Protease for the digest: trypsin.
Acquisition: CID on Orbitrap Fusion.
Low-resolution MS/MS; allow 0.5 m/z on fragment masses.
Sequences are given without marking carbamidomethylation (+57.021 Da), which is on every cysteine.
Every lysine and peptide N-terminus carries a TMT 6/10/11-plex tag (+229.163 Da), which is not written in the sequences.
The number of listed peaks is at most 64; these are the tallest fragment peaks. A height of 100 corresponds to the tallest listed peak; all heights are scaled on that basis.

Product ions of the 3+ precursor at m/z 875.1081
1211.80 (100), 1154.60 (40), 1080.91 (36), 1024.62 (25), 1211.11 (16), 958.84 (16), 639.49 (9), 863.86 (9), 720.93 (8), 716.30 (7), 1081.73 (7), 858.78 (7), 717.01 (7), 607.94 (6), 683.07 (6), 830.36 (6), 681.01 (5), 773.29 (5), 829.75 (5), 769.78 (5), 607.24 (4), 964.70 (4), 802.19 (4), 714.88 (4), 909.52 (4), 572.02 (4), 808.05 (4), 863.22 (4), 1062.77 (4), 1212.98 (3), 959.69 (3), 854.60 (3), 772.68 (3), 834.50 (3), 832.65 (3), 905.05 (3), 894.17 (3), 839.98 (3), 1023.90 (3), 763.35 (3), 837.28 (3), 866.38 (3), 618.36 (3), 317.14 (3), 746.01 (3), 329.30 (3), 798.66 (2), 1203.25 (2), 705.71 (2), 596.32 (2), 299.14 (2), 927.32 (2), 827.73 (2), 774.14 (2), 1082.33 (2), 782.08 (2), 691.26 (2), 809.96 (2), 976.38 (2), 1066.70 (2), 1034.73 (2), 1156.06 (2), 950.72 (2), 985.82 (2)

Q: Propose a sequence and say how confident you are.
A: HHPLNWQAFALNGAEMIFNPS
Confidence: 0.99
Runners-up: none in contention

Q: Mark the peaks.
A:
mz,ion
1080.91,b17 2+
1211.11,b19 2+
958.84,b15 2+
639.49,b15 3+
837.28,y7
317.14,y3
299.14,y3-H2O

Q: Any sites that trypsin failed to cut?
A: None.

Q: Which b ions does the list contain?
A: b15, b17 and b19.